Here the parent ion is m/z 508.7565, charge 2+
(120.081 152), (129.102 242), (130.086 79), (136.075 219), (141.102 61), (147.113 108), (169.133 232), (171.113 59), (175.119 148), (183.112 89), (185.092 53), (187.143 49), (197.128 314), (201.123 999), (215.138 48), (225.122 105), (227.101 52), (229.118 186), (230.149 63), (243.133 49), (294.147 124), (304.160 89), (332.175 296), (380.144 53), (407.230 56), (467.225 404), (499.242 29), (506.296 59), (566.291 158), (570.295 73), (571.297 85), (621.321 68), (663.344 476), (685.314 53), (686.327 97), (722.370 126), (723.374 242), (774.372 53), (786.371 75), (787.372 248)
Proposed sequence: (pyro)-QLEPVYER
Match probability: 0.99
PTMs: cyclisation to pyroglutamate on the N-terminus
Formula: C46H69N11O15
Bond coverage: 6 of 7
Taxon: Stylophora pistillata
Neutral mass: 1015.498 Da
Fragment annotation: 136.075 -> imm(Y) | 175.119 -> y1 | 197.128 -> a2 | 225.122 -> b2 | 304.160 -> y2 | 332.175 -> y5++ | 467.225 -> y3 | 566.291 -> y4 | 663.344 -> y5 | 774.372 -> y6-H2O

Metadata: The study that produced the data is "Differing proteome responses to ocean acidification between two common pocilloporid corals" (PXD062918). The sample analysed here came from Stylophora pistillata. The study asks how two pocilloporid corals, Stylophora pistillata and Pocillopora damicornis, adjust their proteomes to ocean acidification. Colonies were kept for about two months in seawater at control (~480 ppm), moderate (~940 ppm) or high (~2800 ppm) pCO2, and whole-body tissue was analysed by label-free quantitative proteomics with three or more replicates per species and treatment. Tissue lysed in 5% SDS buffer with grinding and sonication, reduced (DTT), alkylated (IAA), ethanol-precipitated, digested with trypsin, C18 SPE desalted; label-free LC-MS/MS on Q Exactive HF (P. damicornis) and Orbitrap Fusion Lumos. Recorded for this sample: material: whole body tissue; treatment: seawater pCO2 ~940 ppm; time: 62 days; medium: seawater at 28 C; method: Q Exactive HF, label-free. Proteolysis was carried out with trypsin. Tandem mass spectra were obtained by HCD.